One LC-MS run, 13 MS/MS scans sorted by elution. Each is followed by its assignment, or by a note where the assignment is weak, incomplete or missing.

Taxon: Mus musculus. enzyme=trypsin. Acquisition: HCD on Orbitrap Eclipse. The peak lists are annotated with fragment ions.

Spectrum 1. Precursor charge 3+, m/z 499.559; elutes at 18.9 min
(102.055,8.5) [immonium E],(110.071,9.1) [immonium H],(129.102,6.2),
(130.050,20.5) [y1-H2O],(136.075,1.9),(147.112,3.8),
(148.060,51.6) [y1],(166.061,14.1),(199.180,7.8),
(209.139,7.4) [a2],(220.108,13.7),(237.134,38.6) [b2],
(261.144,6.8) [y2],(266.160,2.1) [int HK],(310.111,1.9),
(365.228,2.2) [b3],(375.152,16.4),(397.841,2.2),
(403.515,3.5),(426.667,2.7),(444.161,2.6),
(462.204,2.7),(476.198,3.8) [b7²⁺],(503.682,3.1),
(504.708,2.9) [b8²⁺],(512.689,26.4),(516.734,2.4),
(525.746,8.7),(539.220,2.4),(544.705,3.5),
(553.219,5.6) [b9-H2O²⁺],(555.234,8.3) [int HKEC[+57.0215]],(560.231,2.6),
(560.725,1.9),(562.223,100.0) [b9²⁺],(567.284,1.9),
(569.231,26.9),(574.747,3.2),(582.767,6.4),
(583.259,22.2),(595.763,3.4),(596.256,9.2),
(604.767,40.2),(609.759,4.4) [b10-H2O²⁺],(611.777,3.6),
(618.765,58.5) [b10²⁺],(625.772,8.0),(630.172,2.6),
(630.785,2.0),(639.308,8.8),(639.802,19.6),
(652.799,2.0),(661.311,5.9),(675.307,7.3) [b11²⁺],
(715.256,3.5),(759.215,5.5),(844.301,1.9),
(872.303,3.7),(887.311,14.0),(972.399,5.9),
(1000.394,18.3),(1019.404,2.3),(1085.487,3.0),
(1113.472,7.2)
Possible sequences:
#1 VHKEC[+57.0215]C[+57.0215]HGDLLE	0.99
Theoretical neutral mass: 1495.6548 Da; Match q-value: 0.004; Peptide ends: one end was not made by the enzyme

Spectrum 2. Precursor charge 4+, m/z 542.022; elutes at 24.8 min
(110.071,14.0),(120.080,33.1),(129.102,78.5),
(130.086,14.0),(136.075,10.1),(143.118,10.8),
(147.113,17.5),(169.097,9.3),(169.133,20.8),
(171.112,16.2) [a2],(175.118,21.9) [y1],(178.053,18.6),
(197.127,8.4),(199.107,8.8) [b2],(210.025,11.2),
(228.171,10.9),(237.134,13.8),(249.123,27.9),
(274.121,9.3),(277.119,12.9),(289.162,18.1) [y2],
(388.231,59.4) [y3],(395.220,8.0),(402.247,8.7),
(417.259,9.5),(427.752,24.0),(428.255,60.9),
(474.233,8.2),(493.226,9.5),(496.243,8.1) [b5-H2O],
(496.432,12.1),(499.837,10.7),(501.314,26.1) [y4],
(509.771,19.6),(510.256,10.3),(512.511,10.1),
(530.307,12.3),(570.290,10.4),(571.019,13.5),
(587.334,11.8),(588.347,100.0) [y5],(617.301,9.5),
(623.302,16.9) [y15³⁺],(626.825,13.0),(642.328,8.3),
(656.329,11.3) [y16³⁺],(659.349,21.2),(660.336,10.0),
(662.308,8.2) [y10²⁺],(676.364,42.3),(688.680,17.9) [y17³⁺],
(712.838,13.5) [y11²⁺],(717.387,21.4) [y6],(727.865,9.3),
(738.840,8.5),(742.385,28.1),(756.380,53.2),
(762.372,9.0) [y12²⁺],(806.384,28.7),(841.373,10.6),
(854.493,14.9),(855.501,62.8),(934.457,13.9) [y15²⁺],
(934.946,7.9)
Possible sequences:
#1 TPVSEKVTK[+57.0215]C[+57.0215]C[+57.0215]TESLVNR	0.65
#2 TPVSEKVTKC[+57.0215]C[+57.0215]TE[+57.0215]SLVNR	0.05

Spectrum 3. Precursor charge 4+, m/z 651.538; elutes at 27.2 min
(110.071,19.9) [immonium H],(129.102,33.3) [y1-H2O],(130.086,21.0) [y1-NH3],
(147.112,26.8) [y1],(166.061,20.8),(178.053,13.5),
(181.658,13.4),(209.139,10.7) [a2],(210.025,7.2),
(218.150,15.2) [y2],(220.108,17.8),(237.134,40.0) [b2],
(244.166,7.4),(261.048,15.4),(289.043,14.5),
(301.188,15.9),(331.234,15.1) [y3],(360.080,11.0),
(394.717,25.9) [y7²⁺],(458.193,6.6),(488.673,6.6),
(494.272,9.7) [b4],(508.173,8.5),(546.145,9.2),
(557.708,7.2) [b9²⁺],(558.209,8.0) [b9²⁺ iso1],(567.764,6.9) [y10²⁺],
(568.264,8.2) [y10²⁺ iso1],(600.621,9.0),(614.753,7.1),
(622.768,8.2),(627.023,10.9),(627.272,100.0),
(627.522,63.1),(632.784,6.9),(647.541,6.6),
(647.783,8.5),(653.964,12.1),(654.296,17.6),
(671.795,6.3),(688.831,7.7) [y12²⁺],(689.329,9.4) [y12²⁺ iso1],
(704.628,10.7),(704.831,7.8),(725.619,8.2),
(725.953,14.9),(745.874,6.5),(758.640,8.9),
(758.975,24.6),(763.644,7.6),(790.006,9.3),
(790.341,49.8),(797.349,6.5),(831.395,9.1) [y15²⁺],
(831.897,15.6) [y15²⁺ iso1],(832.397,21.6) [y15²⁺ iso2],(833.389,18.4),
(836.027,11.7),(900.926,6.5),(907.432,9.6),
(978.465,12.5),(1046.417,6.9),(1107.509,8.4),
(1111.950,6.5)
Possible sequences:
#1 VHKEC[+57.0215]C[+47.9847]HGDLLEC[+57.0215]ADDRADLAK	0.85
Theoretical neutral mass: 2602.1210 Da

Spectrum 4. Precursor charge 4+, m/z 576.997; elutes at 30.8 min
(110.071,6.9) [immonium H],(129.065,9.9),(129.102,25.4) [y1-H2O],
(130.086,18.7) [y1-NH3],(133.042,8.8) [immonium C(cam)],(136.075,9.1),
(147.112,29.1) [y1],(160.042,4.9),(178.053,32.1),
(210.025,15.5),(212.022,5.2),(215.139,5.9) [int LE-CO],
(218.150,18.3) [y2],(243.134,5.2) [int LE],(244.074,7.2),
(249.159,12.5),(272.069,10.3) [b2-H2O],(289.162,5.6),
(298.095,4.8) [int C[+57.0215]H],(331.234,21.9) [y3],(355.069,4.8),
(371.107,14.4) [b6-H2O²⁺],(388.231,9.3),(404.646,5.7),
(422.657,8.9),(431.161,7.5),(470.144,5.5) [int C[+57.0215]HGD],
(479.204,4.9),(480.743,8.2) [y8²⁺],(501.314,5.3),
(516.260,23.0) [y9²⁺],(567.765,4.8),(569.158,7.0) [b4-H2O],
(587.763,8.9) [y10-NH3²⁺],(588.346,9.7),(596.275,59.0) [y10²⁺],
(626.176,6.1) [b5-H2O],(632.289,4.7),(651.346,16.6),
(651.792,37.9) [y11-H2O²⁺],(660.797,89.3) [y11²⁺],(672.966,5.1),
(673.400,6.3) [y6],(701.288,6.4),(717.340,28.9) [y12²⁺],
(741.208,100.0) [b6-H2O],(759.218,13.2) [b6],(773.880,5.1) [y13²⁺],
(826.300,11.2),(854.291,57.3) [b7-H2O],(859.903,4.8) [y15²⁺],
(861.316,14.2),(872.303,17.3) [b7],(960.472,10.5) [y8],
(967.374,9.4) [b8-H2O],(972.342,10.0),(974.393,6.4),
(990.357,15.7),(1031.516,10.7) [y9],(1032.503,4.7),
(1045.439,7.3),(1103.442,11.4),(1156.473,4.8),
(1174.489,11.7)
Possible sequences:
#1 EC[+57.0215]C[+57.0215]HGDLLEC[+57.0215]AD[+57.0215]DRADLAK	0.35
#2 EC[+57.0215]C[+57.0215]HGDLLEC[+57.0215]ADD[+57.0215]RADLAK	0.35

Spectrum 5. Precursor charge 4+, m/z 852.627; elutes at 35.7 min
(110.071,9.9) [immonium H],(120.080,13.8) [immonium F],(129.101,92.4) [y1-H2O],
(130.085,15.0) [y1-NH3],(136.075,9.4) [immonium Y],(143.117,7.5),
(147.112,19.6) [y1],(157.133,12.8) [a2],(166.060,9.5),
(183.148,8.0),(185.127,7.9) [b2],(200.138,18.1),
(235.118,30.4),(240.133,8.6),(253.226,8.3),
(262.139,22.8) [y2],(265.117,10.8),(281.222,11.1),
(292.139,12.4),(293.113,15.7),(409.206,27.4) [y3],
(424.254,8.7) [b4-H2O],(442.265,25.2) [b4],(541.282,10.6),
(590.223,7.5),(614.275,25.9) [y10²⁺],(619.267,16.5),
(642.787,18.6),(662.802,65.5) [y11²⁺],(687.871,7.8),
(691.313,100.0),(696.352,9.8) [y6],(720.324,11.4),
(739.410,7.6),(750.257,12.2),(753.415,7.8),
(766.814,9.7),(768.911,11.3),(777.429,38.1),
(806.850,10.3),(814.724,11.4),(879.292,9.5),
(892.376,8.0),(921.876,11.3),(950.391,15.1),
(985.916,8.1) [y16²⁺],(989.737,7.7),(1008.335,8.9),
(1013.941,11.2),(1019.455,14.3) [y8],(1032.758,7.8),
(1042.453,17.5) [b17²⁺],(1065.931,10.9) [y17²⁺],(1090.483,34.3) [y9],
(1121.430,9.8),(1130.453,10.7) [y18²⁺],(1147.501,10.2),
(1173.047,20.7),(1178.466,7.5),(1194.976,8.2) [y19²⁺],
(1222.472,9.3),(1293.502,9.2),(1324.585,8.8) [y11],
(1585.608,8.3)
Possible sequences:
#1 LAKEYEATLEEC[+57.0215]C[+57.0215]AKD[+57.0215]DPHAC[+57.0215]YSTVFDK	0.40
#2 LAKEYEATLEEC[+57.0215]C[+57.0215]AK[+57.0215]DDPHAC[+57.0215]YSTVFDK	0.15
#3 LAKEYEATLEEC[+57.0215]C[+57.0215]AKDD[+57.0215]PHAC[+57.0215]YSTVFDK	0.15

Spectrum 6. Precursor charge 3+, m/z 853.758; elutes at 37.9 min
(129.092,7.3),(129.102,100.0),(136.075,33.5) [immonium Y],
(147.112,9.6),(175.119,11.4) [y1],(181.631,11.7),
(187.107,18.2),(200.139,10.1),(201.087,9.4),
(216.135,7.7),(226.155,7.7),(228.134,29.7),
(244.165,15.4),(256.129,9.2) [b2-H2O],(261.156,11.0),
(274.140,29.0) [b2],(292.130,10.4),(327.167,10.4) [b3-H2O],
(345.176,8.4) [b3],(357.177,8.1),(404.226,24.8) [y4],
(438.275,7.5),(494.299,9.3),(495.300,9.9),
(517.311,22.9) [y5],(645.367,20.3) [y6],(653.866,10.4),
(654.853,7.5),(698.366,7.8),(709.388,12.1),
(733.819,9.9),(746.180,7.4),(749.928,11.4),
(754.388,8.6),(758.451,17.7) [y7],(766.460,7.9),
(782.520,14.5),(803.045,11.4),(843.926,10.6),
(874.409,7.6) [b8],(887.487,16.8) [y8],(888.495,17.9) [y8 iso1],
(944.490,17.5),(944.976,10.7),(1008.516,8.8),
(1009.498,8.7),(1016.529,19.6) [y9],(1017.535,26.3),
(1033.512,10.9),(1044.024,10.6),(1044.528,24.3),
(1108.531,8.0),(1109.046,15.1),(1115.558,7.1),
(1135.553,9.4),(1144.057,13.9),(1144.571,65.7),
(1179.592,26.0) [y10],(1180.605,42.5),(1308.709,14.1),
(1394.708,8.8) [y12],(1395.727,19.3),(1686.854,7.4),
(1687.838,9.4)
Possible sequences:
#1 SK[+58.0055]AEAESLYQSKYEELQITAGR	0.70

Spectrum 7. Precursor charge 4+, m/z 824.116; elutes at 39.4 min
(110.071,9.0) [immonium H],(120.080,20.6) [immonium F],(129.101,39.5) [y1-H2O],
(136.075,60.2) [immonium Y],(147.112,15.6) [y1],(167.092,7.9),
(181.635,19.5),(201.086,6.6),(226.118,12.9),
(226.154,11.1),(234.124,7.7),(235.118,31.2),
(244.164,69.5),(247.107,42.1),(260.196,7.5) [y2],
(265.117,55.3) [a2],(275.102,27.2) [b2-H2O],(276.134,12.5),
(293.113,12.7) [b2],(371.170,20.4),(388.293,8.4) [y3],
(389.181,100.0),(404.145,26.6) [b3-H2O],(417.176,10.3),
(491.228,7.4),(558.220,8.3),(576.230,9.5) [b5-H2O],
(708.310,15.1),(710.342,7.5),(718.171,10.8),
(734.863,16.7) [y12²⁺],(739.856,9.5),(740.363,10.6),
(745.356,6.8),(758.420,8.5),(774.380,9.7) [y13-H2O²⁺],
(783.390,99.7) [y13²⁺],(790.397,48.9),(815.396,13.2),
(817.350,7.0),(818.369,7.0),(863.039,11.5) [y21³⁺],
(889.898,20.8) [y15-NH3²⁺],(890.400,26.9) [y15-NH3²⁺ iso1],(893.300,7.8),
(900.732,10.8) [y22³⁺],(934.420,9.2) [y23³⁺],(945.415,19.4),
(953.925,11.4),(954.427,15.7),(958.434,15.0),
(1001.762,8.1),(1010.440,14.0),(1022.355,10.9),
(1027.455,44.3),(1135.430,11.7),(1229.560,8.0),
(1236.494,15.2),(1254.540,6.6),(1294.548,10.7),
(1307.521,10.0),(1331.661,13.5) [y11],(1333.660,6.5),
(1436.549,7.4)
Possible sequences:
#1 EYEATLEEC[+57.0215]C[+57.0215]AK[+14.0157]DDPHAC[+57.0215]YSTVFDKLK	0.15
#2 EYEATLEE[+14.0157]C[+57.0215]C[+57.0215]AKDDPHAC[+57.0215]YSTVFDKLK	0.10
#3 EYEATLE[+14.0157]EC[+57.0215]C[+57.0215]AKDDPHAC[+57.0215]YSTVFDKLK	0.05
#4 EYEATLEEC[+57.0215]C[+57.0215]AKD[+14.0157]DPHAC[+57.0215]YSTVFDKLK	0.05

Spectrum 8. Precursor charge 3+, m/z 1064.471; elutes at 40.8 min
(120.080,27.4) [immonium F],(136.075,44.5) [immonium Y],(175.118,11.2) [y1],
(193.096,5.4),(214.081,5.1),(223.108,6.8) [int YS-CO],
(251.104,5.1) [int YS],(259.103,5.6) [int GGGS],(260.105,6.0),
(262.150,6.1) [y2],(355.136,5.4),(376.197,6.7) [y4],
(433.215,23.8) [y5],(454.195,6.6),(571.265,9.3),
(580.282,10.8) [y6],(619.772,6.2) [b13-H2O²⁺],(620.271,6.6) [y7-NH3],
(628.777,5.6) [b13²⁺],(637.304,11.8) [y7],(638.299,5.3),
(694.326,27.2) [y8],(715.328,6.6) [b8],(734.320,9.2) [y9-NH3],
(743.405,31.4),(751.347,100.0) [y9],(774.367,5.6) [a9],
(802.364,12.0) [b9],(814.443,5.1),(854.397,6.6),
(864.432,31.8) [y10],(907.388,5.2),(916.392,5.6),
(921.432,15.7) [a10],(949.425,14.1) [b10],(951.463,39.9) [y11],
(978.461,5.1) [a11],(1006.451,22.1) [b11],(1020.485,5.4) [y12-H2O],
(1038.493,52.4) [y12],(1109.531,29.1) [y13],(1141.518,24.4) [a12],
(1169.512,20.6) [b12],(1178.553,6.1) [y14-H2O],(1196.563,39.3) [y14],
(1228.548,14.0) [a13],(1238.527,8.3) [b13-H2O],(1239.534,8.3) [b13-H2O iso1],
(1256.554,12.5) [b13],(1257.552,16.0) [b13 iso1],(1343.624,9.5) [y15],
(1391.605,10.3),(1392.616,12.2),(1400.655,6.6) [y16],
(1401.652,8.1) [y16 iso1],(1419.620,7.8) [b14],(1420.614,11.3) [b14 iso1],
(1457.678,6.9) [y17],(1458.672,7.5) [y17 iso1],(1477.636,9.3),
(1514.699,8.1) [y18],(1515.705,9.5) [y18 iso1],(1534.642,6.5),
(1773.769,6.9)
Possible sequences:
#1 VC[+71.0371]GRGGGGSFGYSYGGGSGGGFSASSLGGGFGGGSR	0.60

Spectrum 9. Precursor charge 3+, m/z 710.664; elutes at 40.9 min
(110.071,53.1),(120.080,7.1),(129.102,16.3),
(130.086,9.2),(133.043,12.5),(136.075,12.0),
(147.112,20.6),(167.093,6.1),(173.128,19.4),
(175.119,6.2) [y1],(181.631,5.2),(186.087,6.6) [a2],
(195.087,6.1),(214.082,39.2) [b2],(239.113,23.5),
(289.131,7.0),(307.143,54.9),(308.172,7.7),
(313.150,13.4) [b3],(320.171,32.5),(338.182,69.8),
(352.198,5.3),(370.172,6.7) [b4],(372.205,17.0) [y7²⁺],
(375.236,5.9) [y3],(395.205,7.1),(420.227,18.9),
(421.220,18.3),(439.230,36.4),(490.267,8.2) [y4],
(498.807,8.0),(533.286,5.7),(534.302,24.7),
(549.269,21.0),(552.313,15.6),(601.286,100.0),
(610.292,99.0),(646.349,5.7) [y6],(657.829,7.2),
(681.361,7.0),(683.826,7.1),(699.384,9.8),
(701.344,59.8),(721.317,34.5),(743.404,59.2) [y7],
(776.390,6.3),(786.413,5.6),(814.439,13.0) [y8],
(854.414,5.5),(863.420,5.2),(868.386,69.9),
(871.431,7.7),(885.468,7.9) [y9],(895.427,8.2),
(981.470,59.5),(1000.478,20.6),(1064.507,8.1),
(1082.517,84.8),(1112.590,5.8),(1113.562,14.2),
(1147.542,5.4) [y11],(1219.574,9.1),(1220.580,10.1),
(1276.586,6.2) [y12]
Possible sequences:
#1 [+27.9949]-GQVGGDVNVEM[+15.9949]DAAPGVDLSR	0.90
Theoretical neutral mass: 2128.9695 Da; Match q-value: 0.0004

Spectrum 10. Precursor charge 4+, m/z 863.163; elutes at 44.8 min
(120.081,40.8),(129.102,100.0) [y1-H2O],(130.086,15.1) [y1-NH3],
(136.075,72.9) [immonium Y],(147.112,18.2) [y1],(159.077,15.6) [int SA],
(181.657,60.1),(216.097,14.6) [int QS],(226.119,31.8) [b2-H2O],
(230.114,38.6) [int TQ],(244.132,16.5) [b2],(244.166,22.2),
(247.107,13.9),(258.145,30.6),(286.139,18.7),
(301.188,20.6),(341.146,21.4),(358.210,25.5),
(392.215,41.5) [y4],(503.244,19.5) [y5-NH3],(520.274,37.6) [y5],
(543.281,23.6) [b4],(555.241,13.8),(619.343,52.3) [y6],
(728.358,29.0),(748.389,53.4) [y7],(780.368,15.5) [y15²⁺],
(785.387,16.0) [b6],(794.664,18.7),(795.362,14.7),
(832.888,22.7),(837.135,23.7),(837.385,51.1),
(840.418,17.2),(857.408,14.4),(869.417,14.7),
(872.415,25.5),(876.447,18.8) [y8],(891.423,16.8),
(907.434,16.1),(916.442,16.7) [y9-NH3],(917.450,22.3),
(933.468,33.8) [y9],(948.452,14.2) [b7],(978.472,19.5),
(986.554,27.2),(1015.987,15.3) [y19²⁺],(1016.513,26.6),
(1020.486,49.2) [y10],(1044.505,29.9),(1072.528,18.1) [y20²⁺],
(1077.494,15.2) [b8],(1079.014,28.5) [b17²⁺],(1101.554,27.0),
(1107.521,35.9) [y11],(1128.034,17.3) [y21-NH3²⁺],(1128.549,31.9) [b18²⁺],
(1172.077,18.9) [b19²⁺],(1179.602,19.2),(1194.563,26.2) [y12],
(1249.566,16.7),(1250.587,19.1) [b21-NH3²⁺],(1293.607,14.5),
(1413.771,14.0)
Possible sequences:
#1 KDIE[+57.0215]NQYETQITQIEHEVSSSGQEVQSSAK	0.50
#2 KDIENQYE[+57.0215]TQITQIEHEVSSSGQEVQSSAK	0.10
#3 KD[+57.0215]IENQYETQITQIEHEVSSSGQEVQSSAK	0.05

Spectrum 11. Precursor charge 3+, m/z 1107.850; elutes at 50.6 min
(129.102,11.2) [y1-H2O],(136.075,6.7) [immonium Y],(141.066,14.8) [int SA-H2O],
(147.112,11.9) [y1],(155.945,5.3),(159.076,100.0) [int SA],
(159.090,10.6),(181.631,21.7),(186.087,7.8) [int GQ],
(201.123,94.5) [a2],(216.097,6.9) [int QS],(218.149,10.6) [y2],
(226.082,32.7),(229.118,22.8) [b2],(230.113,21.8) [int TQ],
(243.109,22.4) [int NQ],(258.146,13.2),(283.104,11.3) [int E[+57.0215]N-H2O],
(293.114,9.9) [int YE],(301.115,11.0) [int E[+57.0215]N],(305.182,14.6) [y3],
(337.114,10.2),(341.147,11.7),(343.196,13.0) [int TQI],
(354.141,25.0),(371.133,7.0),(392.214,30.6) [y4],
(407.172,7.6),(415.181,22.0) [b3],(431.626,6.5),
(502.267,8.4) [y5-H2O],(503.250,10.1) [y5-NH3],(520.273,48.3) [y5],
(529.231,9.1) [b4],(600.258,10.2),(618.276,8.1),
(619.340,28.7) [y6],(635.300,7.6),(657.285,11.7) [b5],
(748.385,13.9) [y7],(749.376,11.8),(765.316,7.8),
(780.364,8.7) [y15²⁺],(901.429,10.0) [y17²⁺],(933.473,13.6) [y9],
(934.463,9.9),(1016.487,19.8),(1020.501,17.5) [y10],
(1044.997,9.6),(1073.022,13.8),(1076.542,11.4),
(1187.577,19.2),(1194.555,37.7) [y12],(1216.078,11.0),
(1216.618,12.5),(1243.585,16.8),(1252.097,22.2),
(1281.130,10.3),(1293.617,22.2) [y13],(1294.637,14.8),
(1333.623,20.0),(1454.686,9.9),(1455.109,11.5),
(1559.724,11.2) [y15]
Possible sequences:
#1 DIE[+57.0215]NQYETQITQIEHEVSSSGQEVQSSAK	0.70

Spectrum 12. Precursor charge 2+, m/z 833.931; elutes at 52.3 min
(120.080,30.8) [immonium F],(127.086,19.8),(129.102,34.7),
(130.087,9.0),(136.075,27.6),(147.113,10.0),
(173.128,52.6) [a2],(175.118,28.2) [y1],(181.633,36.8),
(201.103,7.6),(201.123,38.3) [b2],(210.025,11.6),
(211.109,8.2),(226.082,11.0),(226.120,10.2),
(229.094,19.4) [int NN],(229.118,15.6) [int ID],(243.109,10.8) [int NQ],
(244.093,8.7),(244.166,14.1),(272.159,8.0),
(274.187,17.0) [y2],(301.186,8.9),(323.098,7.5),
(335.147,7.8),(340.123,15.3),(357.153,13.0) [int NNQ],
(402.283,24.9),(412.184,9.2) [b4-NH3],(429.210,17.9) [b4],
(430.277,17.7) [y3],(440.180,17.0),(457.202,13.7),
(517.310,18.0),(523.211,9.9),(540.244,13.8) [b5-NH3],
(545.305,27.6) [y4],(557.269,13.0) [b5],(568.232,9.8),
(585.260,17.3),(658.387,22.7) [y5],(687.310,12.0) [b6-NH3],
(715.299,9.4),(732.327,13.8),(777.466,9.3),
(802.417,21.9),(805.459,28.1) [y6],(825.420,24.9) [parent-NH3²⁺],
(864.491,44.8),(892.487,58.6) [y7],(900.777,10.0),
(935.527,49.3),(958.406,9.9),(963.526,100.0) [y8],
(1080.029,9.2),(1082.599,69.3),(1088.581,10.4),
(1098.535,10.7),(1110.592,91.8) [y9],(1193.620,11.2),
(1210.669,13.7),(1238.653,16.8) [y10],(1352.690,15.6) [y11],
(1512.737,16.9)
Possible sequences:
#1 SLNNQFASFIDK[+27.9949]VR	0.90
Theoretical neutral mass: 1665.8475 Da; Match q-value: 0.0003

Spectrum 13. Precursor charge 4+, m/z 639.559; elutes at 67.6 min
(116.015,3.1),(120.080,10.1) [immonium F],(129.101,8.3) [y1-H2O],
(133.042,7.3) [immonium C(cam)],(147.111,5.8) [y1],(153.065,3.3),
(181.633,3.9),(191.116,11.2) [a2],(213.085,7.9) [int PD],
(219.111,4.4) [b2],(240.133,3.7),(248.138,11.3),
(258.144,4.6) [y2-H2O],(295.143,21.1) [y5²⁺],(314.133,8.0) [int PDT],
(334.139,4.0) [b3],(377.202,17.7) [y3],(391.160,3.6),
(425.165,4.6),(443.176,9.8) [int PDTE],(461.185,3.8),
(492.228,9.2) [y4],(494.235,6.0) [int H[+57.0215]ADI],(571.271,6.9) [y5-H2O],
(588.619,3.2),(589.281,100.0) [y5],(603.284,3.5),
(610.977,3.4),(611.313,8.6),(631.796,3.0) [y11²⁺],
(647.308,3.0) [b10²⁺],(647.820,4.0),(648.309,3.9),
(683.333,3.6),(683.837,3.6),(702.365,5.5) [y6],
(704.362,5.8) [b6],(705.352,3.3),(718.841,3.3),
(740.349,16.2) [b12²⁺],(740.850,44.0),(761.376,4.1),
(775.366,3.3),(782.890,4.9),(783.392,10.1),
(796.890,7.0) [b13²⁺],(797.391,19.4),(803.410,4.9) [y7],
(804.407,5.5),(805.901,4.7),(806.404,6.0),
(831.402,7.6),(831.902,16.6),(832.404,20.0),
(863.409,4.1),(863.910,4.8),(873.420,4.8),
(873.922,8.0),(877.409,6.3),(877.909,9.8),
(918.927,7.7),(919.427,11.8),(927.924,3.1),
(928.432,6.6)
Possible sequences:
#1 AFDEKLFTFH[+57.0215]ADIC[+57.0215]TLPDTEK	0.20
#2 AFDE[+57.0215]KLFTFHADIC[+57.0215]TLPDTEK	0.15
#3 AFD[+57.0215]EKLFTFHADIC[+57.0215]TLPDTEK	0.15
#4 [+57.0215]-AFDEKLFTFHADIC[+57.0215]TLPDTEK	0.10